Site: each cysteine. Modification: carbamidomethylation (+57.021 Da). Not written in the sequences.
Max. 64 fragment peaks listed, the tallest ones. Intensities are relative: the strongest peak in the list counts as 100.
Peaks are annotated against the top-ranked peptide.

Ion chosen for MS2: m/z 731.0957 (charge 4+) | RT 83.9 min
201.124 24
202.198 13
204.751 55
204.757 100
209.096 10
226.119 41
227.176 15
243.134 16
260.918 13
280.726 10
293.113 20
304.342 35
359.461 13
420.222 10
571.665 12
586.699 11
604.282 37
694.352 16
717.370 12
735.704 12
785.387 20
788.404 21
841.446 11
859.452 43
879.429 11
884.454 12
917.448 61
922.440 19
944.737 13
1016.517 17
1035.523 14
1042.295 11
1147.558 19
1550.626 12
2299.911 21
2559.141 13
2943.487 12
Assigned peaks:
226.12,b3-H2O
604.28,y4
717.37,y5
788.40,y6
917.45,y7
1016.52,y8
1147.56,y9
Top candidate: ATATFFVSHQYTQYEMVQ[Deamidated]ALYHER
Confidence: 90%
Modified residues: deamidation on Q18 | Chemical formula: C133H189N33O40S | Monoisotopic mass: 2920.3490 Da | Mass error: +1.6 ppm | Share of listed intensity explained: 26% | Cleavages seen: 6 of 23 | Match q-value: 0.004 | Neutral mass: 2920.354 Da | Order not shown by the fragments: A1-E15, Y21-R24

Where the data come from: Digestion: trypsin. Instrument of acquisition: Q Exactive.